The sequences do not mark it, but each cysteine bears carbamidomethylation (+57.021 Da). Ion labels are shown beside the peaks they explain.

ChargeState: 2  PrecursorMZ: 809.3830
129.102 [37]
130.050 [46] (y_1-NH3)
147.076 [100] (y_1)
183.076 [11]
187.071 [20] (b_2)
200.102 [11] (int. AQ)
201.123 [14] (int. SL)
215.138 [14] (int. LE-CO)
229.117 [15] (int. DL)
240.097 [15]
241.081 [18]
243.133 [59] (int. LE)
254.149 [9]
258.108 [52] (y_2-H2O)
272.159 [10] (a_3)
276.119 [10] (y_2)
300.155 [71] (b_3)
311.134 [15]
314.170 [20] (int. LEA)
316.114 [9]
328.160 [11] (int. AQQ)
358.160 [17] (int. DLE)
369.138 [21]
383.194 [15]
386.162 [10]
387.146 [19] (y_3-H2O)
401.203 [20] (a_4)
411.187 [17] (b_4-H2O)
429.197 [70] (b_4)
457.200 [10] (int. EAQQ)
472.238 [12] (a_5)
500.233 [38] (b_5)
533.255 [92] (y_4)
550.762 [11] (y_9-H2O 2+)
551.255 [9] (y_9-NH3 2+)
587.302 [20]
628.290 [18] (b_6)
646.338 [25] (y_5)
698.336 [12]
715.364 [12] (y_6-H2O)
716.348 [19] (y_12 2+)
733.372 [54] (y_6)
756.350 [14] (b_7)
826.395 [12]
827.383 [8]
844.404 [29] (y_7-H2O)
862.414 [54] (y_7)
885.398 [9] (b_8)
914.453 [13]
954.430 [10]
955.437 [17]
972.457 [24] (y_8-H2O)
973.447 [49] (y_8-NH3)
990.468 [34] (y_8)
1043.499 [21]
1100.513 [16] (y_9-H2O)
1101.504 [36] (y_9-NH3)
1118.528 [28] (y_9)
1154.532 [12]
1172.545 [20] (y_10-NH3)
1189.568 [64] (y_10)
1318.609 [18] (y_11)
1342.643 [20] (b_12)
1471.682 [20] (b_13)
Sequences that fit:
1) ADLEAQQESLKEEQ (0.99)
Chemical formula: C66H108N18O29; Monoisotopic mass: 1616.7530 Da; Mass error: -0.9 ppm; Matched intensity: 82%; Observed mass: 1616.751 Da; Order not fixed by the main ion series: A1-D2, K11-E12

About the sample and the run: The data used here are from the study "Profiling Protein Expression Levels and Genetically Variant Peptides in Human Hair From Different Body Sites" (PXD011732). The sample derives from Homo sapiens. The proteins underwent trypsin digestion. Tandem mass spectra were obtained on Q Exactive by means of HCD fragmentation.